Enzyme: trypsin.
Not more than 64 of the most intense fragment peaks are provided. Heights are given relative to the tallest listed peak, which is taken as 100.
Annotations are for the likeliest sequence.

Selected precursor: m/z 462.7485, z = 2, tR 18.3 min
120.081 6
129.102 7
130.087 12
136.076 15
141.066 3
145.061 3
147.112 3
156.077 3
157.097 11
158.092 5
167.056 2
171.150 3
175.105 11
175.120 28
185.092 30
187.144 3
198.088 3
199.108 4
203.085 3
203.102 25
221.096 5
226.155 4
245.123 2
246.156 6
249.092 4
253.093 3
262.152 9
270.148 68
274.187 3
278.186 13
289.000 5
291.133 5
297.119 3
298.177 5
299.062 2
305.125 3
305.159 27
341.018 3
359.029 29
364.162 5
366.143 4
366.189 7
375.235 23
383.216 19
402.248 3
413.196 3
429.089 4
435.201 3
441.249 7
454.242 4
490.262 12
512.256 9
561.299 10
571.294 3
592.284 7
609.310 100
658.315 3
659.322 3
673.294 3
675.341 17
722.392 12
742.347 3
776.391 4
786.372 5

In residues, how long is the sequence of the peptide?
Residues: 8.

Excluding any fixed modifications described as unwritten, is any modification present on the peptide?
None.

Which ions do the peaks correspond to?
175.120 is y1 +R | 246.156 is y2 +A | 383.216 is y3 +H | 512.256 is y4 +E | 609.310 is y5 +P | 305.159 is y5²⁺ | 722.392 is y6 +I | 203.102 is b2 +TT | 158.092 is y1-NH3 | 366.189 is y3-NH3 | 592.284 is y5-NH3 | 185.092 is b2-H2O | 298.177 is b3-H2O | 364.162 is int. PEH | 435.201 is int. PEHA

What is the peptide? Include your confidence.
TTIPEHAR (almost certain)

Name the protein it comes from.
Uncharacterized protein (PTSG_08917, F2UL27, Salpingoeca rosetta), residues 350 to 357.

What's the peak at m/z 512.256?
The peak at m/z 512.256 is assigned to y4, which represents the last 4 residues (EHAR), charge 1+.

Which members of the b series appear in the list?
b2.

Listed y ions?
y1, y2, y3, y4, y5 and y6.